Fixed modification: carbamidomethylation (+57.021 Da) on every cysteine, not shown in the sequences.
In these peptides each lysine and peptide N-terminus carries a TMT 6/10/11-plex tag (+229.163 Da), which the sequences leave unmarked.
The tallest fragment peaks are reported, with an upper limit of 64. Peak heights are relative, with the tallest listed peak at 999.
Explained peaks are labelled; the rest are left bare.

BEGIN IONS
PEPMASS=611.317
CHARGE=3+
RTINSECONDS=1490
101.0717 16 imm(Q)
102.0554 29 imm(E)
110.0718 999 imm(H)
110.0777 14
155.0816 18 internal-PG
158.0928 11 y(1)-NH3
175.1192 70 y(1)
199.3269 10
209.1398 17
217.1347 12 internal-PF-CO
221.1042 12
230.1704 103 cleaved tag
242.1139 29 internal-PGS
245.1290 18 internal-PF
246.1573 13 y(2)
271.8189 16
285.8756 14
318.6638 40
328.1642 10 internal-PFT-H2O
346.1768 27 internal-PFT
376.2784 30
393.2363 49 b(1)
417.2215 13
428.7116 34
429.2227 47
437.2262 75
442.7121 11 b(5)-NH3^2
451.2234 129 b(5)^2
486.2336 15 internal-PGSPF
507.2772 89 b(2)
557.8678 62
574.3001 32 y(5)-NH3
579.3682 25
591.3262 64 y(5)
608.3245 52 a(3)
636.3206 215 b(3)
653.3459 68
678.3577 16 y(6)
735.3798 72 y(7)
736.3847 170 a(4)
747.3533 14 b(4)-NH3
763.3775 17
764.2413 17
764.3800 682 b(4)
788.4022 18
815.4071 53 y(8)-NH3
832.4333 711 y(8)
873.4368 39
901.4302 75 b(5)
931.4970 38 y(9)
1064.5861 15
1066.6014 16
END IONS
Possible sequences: {"YNEQHVPGSPFTAR": "99%"}
Chemical formula: C79[13C]4H123N22[15N]O24; Monoisotopic mass: 1830.9216 Da; Intensity explained: 87%; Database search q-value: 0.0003; From protein: Filamin-A (FLNA, P21333); Protein positions: 1938-1951; Protein's organism: Homo sapiens; Measured neutral mass: 1830.929 Da; Order not fixed by the main ion series: P10-T12

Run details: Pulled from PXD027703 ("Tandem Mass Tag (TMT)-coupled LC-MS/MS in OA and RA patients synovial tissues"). The sample comes from Homo sapiens. The sample: run type: fraction series; material: synovial tissue; mixed groups: rheumatoid arthritis pools and osteoarthritis pools; extract: high pH reversed-phase peptide fraction. The protease here was trypsin. Precursors were fragmented using HCD; instrument: Q Exactive.